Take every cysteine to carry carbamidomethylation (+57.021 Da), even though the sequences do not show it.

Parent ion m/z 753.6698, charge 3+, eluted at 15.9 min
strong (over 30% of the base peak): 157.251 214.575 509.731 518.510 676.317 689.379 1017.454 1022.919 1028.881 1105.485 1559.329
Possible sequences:
1) ITNFDDGRADHPEDGQAGSEK - toss-up, 60%
2) none of these - toss-up, 40%
Fragment matches: 1017.454: y10 | 1105.485: b10 | 1022.919: y19^2 | 676.317: y7

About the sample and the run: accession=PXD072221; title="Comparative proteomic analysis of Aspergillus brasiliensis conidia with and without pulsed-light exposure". Sample organism: Aspergillus brasiliensis CBS 101740. Conditions of this sample: strain: CBS 101740; material: conidia; treatment: pulsed light; dose: 1.24 J/cm2. Peptides were produced with trypsin as the protease. Instrument: Q Exactive HF.